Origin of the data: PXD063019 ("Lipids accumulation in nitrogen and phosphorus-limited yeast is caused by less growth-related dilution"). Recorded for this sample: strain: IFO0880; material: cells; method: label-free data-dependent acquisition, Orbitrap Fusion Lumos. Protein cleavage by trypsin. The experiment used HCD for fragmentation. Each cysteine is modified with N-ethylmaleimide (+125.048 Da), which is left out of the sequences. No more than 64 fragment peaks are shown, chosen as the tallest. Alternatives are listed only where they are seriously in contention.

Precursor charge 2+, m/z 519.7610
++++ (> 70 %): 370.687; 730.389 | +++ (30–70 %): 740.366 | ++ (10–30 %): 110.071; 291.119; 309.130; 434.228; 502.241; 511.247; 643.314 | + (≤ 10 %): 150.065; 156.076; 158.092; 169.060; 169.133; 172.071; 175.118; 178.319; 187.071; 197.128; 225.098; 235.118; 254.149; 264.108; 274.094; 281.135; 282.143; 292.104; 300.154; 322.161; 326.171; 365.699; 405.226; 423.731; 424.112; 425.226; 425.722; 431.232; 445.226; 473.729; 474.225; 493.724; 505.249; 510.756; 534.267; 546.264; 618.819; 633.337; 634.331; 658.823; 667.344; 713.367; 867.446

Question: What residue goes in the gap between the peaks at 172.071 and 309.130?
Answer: A residue mass of 137.059, that of histidine (H), matches the observed gap of 137.059.

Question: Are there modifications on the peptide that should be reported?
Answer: No, none.

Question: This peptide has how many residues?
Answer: Peptide length = 9 residues.

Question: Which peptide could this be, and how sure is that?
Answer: GNHPVEVMR
Certainty: 0.99
Lower-ranked matches: none

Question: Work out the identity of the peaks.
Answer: 110.07 immonium H; 158.09 y1-NH3; 169.13 PV-CO internal; 172.07 b2; 175.12 y1; 197.13 PV internal; 235.12 HP internal; 281.14 a3; 291.12 b3-H2O; 292.10 b3-NH3; 309.13 b3; 326.17 PVE internal; 365.70 y6^2; 405.23 y3; 425.23 y7-H2O^2; 434.23 y7^2; 505.25 b5; 510.76 p-H2O^2; 511.25 p-NH3^2; 534.27 y4; 633.34 y5; 713.37 y6-NH3; 730.39 y6; 867.45 y7